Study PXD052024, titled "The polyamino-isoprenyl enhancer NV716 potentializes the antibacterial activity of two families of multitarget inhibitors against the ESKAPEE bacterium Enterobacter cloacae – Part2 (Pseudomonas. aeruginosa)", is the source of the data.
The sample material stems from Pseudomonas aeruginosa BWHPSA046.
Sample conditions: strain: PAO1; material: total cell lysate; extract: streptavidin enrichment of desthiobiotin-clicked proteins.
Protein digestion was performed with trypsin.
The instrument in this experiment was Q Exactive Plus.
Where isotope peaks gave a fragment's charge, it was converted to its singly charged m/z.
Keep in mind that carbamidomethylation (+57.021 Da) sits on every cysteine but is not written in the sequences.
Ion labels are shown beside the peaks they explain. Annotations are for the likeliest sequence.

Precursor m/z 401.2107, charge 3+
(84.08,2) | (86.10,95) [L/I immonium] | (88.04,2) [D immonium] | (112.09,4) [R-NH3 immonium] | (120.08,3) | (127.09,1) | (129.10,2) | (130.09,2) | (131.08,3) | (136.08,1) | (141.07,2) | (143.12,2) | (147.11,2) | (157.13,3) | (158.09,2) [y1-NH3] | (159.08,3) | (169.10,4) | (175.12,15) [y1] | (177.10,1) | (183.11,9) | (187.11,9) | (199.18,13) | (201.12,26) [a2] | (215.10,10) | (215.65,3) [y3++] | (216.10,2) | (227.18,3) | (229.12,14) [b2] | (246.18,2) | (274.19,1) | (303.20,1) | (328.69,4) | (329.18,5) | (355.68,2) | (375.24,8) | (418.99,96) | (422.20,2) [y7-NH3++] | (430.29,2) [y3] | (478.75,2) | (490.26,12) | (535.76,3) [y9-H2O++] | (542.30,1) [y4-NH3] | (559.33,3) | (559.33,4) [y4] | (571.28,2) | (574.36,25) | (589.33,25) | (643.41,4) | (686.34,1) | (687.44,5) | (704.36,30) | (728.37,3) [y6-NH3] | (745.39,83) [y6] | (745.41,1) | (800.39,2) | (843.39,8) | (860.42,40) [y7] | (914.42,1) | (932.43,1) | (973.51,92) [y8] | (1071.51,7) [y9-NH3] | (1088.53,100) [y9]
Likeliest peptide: LDIDGEEVRR - firm
Modifications: none; Monoisotopic mass: 1200.6099 Da; Matched intensity: 61%; From protein: Flavohemoprotein (hmp, Q9I0H4); Precursor neutral mass: 1200.610 Da; Order taken from the database: G5-E6, V8-R9